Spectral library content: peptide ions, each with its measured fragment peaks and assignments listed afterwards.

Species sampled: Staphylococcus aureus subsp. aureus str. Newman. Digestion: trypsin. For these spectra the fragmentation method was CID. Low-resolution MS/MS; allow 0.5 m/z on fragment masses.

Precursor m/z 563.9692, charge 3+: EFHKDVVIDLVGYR
338.20 14 y2
395.18 100 y3
396.16 11
405.36 25
414.31 7 b3
418.43 15 y7++
419.34 42 b7-H2O++
428.25 16 b7++
457.49 8
458.36 9
461.85 33
470.84 9
471.99 6
475.76 30 b8-H2O++
484.87 26 b8++
493.14 8
494.29 74 y4
495.32 8 y4 isotope
506.81 11
519.10 8
522.13 33
522.78 9
529.30 10
530.28 6
532.35 48
533.38 97 b9-H2O++
534.43 14
542.29 23 b4 or b9++
543.10 7
546.34 11
547.49 7
549.50 7
551.83 19
554.94 30
570.63 6
576.03 10
578.66 57
579.37 38
581.48 6
582.69 13
584.93 8
589.92 71 b10-H2O++
598.93 50 b10++
607.41 42 y5
625.41 7
639.33 47
639.96 11
645.45 17
646.50 8
648.44 48 b11++
659.83 7
667.83 11 b12-H2O++
676.77 9 b12++
689.65 9
707.28 11 y12++
722.42 77 y6
723.46 12 y6 isotope
738.25 7
757.59 8
835.48 31 y7
836.53 9 y7 isotope
837.57 16
855.53 16 b7
1065.62 6 b9-H2O
P(correct): 99%